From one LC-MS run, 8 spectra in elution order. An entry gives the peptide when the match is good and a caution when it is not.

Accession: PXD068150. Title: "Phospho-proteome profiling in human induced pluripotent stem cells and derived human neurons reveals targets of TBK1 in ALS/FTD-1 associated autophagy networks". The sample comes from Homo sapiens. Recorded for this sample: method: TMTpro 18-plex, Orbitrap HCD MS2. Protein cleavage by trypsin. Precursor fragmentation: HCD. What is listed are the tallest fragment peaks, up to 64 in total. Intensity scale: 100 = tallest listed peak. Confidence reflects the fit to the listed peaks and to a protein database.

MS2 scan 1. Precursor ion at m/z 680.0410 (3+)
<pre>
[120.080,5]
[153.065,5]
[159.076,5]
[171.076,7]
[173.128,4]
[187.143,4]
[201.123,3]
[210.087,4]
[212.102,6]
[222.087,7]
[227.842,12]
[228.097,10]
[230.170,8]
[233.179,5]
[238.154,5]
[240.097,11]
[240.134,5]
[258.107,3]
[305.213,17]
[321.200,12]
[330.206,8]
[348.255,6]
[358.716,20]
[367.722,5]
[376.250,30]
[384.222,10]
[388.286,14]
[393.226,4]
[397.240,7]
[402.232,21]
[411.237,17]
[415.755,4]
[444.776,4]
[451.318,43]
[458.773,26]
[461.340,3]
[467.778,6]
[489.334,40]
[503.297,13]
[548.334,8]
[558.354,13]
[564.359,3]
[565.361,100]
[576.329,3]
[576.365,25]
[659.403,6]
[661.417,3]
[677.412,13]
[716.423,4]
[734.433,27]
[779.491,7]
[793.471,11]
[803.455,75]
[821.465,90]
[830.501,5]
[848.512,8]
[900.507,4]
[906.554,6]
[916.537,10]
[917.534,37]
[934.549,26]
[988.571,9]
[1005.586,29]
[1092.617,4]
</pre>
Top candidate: (tmtpro)-AISTGSLASS(ph)TLNK(tmtpro) 95%
Formula: C72[13C]14H151N18[15N]4O31P | Calculated monoisotopic mass: 2037.1004 Da | Matched intensity: 65%
Labelled peaks:
159.076	int(TG)
173.128	int(IS-CO)
201.123	int(IS)
305.213	tag ion
348.255	a1
376.250	b1
451.318	y1
461.340	a2
489.334	b2
548.334	y2-NH3
558.354	b3-H2O
565.361	y2
576.365	b3
659.403	b4-H2O
661.417	y3-NH3
677.412	b4
716.423	b5-H2O
734.433	b5
779.491	y4
793.471	a6
803.455	b6-H2O
821.465	b6
848.512	y5-H3PO4
906.554	a7
916.537	b7-H2O
934.549	b7
1005.586	b8
1092.617	b9

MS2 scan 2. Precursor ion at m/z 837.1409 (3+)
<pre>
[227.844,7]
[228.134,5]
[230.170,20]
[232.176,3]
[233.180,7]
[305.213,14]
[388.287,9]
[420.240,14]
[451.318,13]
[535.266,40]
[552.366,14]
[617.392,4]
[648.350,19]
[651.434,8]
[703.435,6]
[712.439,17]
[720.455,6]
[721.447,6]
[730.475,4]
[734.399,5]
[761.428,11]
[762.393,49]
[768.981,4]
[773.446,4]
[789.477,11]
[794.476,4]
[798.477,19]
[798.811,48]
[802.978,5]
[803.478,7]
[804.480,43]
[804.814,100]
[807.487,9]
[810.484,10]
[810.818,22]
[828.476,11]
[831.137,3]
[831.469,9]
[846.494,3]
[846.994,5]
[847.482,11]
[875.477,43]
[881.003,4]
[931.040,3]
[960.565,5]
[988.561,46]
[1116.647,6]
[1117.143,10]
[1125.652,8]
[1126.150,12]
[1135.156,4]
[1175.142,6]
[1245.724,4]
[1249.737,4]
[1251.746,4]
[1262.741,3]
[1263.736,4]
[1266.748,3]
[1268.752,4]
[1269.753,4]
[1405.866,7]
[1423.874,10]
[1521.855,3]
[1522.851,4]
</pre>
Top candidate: (tmtpro)-DDINLLPSK(tmtpro)SS(ph)VTK(tmtpro) 95%
Formula: C89[13C]21H189N20[15N]6O36P | Calculated monoisotopic mass: 2508.4022 Da | Matched intensity: 66%
Labelled peaks:
228.134	int(IN)
305.213	tag ion
420.240	b1
451.318	y1
535.266	b2
552.366	y2
617.392	int(PSK(tmtpro))
648.350	b3
651.434	y3
712.439	y8-H3PO4 2+
720.455	y4-H3PO4
730.475	int(LPSK(tmtpro))
734.399	a4
761.428	y8 2+
762.393	b4
768.981	y9-H3PO4 2+
802.978	b9 2+
803.478	b9 2+ isotope
804.480	precursor-H3PO4 3+
804.814	precursor-H3PO4 3+ isotope
807.487	y5-H3PO4
831.137	precursor-H2O 3+
831.469	precursor-NH3 3+
846.494	b10 2+
846.994	b10 2+ isotope
847.482	a5
875.477	b5
881.003	b11-H3PO4 2+
960.565	a6
988.561	b6
1423.874	y8-H3PO4
1521.855	y8
1522.851	y8 isotope

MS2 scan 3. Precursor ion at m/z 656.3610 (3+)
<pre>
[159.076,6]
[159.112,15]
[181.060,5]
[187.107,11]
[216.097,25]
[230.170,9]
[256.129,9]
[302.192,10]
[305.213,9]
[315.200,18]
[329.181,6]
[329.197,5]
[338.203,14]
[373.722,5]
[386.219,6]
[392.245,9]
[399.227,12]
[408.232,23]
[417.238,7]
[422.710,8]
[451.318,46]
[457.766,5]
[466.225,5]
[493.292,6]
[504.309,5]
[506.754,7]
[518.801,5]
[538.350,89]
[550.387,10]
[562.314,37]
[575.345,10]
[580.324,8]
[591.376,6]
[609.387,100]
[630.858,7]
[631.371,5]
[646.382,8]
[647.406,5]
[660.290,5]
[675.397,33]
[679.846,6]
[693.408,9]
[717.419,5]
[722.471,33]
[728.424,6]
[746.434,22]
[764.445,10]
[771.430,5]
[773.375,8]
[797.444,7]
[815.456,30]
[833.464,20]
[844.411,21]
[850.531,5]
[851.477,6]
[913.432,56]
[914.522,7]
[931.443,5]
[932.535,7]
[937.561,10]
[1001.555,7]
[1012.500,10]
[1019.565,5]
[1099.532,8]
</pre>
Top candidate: (tmtpro)-STS(ph)LASVSQLASK(tmtpro) 95%
Formula: C69[13C]14H146N17[15N]4O30P | Calculated monoisotopic mass: 1966.0633 Da | Matched intensity: 66%
Labelled peaks:
159.076	int(AS)
159.112	int(SV-CO)
187.107	int(SV)
216.097	int(SQ)
305.213	tag ion
329.181	int(SQL)
392.245	b1
451.318	y1
493.292	b2
538.350	y2
562.314	b3-H3PO4
591.376	y3-H2O
609.387	y3
660.290	b3
675.397	b4-H3PO4
722.471	y4
746.434	b5-H3PO4
773.375	b4
833.464	b6-H3PO4
844.411	b5
850.531	y5
913.432	b6-H2O
931.443	b6
932.535	b7-H3PO4
937.561	y6
1012.500	b7-H2O
1019.565	b8-H3PO4
1099.532	b8-H2O

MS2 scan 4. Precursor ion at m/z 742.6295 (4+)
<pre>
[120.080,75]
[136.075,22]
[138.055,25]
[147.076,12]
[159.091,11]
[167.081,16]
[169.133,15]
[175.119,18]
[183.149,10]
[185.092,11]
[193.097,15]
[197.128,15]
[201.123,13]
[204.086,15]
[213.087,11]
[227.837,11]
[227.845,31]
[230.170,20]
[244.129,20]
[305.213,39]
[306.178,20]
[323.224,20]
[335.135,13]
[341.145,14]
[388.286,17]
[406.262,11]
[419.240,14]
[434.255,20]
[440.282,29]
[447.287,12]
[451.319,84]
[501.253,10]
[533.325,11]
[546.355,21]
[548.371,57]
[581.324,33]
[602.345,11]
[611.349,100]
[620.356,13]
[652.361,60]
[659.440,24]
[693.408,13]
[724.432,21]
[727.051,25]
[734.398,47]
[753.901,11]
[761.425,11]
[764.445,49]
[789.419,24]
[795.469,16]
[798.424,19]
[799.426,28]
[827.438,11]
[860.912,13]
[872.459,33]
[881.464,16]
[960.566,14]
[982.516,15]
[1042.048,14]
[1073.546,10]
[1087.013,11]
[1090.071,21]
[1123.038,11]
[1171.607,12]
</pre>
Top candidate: (tmtpro)-EVSNFTM(ox)GS(ph)PLRGPGLEALC(cam)K(tmtpro) 98%
Formula: C113[13C]14H210N29[15N]4O41PS2 | Calculated monoisotopic mass: 2966.4892 Da | Matched intensity: 38%
Labelled peaks:
120.080	imm(F)
305.213	tag ion
306.178	y2 2+
406.262	a1
434.255	b1
451.319	y1
533.325	b2
581.324	int(PGLEAL)
602.345	b3-H2O
611.349	y2
620.356	b3
724.432	y3
734.398	b4
795.469	y4
881.464	b5
982.516	b6
1073.546	b18-H3PO4 2+
1087.013	b17 2+

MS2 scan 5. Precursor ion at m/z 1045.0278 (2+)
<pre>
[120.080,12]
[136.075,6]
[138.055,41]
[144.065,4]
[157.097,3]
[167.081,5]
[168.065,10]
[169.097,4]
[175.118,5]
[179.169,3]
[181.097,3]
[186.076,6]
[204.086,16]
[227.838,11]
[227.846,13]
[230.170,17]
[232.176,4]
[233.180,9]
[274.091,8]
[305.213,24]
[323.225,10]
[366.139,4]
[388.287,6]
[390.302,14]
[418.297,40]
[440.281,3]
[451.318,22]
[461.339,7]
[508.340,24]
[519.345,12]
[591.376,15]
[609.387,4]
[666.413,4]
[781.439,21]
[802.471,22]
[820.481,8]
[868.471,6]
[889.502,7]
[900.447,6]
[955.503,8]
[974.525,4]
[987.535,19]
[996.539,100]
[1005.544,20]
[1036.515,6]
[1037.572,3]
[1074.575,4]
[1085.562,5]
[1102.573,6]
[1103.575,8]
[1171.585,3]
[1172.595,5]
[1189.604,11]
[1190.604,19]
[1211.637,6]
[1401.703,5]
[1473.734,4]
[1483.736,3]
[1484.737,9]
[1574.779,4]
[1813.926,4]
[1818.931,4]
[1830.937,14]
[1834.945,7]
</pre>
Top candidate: (tmtpro)-LTFDSSFSPNT(ph)GK(tmtpro) 95%
Formula: C78[13C]14H144N17[15N]4O31P | Calculated monoisotopic mass: 2088.0426 Da | Matched intensity: 39%
Labelled peaks:
120.080	imm(F)
305.213	tag ion
390.302	a1
418.297	b1
451.318	y1
508.340	y2
519.345	b2
591.376	y3-H3PO4
666.413	b3
781.439	b4
802.471	y5-H3PO4
868.471	b5
889.502	y6-H3PO4
900.447	y5
955.503	b6
1036.515	precursor-NH3 2+
1074.575	a7
1102.573	b7
1103.575	b7 isotope
1171.585	b8-H2O
1189.604	b8
1483.736	b11-H3PO4

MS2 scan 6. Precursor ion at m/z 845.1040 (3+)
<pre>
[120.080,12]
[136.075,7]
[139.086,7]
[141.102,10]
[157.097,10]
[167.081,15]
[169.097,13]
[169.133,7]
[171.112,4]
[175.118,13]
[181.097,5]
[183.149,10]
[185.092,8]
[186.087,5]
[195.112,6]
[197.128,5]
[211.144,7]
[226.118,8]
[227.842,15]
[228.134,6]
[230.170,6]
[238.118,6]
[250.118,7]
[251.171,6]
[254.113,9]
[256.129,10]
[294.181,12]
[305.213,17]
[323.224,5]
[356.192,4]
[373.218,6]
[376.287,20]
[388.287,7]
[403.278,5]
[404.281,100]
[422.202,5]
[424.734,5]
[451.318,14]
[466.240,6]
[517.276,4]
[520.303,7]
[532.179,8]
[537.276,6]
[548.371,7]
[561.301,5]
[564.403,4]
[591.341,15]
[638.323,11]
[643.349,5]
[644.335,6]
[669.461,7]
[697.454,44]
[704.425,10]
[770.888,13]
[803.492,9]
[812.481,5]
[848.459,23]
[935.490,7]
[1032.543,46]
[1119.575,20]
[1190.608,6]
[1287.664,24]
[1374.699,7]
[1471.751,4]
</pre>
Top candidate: (tmtpro)-VPPVPTS(ph)PSPASPSPITAGSFR 90%
Formula: C105[13C]7H179N26[15N]2O36P | Calculated monoisotopic mass: 2532.2950 Da | Matched intensity: 71%
Labelled peaks:
120.080	imm(F)
141.102	int(PA-CO)
157.097	int(PS-CO)
167.081	int(PS-H2O)
169.097	int(PA)
169.133	int(PV-CO)
175.118	y1
183.149	int(PI-CO)
185.092	int(PS)
195.112	int(PP)
197.128	int(PV)
211.144	int(PI)
238.118	int(SPA-H2O)
256.129	int(SPA)
294.181	int(PPV)
305.213	tag ion
376.287	a1
404.281	b1
424.734	y8 2+
466.240	y4
537.276	y5
638.323	y6
644.335	y13 2+
669.461	a4
697.454	b4
770.888	y16-H3PO4 2+
848.459	y8
935.490	y9
1032.543	y10
1119.575	y11
1190.608	y12
1287.664	y13
1374.699	y14
1471.751	y15

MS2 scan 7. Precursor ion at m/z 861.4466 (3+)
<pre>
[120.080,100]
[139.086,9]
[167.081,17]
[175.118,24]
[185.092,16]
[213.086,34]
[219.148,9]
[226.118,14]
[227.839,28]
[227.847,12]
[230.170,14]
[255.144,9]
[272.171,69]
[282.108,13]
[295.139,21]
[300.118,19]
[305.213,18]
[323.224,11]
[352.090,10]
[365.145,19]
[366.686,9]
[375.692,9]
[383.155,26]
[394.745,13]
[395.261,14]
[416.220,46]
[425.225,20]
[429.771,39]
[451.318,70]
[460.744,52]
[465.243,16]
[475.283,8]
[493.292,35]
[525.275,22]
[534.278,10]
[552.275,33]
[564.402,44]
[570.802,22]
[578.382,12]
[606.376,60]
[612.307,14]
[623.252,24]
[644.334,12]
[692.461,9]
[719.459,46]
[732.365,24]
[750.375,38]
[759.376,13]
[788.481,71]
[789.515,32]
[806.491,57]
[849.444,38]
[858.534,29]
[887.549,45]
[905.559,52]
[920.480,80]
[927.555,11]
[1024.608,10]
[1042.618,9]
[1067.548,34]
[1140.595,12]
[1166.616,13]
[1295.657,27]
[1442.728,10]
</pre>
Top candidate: (tmtpro)-C(cam)SPTVAFVEFPSS(ph)PQLK(tmtpro) 95%
Formula: C102[13C]14H183N22[15N]4O35PS | Calculated monoisotopic mass: 2581.3149 Da | Matched intensity: 45%
Labelled peaks:
120.080	imm(F)
167.081	int(SP-H2O)
185.092	int(SP)
226.118	int(PQ)
305.213	tag ion
352.090	int(PSS(ph))
395.261	y4 2+
429.771	y5-H3PO4 2+
451.318	y1
465.243	b1
552.275	b2
564.402	y2
570.802	y7 2+
644.334	y8 2+
692.461	y3
732.365	b4-H2O
750.375	b4
789.515	y4
849.444	b5
858.534	y5-H3PO4
920.480	b6
1042.618	y7-H3PO4
1067.548	b7
1140.595	y7
1166.616	b8
1295.657	b9
1442.728	b10

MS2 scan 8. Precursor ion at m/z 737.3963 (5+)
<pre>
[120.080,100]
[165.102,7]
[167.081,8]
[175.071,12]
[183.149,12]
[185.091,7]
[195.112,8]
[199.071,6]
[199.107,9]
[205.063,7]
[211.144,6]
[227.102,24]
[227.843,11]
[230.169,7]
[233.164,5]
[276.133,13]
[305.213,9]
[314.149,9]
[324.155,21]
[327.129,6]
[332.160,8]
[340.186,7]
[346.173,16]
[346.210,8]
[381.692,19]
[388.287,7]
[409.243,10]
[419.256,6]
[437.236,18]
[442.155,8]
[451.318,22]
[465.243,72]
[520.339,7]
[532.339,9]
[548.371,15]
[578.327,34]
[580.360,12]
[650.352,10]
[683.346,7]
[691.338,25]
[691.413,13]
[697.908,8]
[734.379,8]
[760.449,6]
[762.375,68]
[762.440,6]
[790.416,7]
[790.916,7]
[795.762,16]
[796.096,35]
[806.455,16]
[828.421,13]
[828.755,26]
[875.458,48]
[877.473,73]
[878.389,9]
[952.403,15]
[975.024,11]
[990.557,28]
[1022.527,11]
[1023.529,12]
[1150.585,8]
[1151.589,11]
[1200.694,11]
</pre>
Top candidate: (tmtpro)-C(cam)LLADLPLPPELPGGDDLSK(tmtpro)S(ph)PEEK(tmtpro) 80%; (tmtpro)-C(cam)LLADLPLPPELPGGDDLS(ph)K(tmtpro)SPEEK(tmtpro) 15%
Labelled peaks for the first candidate:
305.213	tag ion
324.155	int(PPE)
327.129	int(PGGD)
340.186	int(PEL)
437.236	int(LPPE)
442.155	int(PGGDD)
451.318	y1
465.243	b1
578.327	b2
580.360	y2
691.413	b3
697.908	y7-H3PO4 2+
762.440	b4
806.455	y4
828.421	y17 3+
828.755	y17 3+ isotope
877.473	b5
975.024	y13-H3PO4 2+
990.557	b6
1200.694	b8